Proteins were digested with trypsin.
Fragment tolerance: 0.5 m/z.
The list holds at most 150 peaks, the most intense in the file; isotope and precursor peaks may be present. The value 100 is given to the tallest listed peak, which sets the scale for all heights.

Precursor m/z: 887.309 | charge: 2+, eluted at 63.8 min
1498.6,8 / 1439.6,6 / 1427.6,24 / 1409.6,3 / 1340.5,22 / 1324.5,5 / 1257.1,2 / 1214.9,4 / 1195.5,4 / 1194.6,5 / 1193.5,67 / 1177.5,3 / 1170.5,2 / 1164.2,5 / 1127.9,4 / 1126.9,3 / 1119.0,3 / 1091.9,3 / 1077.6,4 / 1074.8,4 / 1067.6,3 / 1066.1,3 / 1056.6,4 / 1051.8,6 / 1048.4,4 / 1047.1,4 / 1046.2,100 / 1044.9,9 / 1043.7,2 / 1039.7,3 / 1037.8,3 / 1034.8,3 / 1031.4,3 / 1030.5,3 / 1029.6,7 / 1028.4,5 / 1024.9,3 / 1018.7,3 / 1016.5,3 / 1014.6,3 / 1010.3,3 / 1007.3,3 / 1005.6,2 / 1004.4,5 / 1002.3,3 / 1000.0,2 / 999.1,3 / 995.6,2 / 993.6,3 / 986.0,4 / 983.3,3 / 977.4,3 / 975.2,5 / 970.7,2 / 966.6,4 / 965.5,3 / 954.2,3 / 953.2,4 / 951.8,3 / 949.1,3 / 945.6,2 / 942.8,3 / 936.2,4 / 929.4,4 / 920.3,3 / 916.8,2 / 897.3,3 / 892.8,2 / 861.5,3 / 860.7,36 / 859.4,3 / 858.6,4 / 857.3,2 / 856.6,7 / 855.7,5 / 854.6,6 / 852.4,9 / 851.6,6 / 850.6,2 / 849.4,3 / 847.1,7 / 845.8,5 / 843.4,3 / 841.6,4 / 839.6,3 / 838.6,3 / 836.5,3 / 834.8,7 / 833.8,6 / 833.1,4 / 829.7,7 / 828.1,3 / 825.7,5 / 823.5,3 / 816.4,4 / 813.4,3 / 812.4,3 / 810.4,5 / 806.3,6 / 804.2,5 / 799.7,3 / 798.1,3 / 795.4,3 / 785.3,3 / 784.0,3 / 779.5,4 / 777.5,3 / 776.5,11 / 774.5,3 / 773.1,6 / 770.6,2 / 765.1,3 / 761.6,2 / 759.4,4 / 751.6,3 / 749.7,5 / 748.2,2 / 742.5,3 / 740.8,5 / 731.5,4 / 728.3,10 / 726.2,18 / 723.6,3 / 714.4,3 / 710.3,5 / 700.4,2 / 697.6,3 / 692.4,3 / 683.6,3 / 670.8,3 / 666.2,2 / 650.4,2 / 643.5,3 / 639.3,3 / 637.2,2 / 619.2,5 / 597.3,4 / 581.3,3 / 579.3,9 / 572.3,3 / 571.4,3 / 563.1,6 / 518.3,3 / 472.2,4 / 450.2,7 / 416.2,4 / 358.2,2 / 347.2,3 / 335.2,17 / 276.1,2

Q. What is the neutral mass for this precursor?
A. A neutral mass of 1772.603 Da follows from (m/z − 1.00728) × 2.

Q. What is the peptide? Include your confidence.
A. DC[+57.0215]ASFFC[+57.0215]C[+57.0215]FEDC[+57.0215]R
Certainty: very strong, 99%
Competing matches: none

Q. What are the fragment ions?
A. 276.1: b2; 335.2: y2; 347.2: b3; 416.2: b4-H2O; 450.2: y3; 579.3: y4; 581.3: b5; 710.3: b6-H2O; 726.2: y5; 728.3: b6; 1028.4: y7-H2O; 1046.2: y7; 1047.1: y7 isotope; 1048.4: b8; 1193.5: y8; 1194.6: y8 isotope; 1324.5: b10; 1340.5: y9; 1427.6: y10; 1498.6: y11

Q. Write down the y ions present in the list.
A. y2, y3, y4, y5, y7, y8, y9, y10 and y11.

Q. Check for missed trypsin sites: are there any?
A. No site was missed.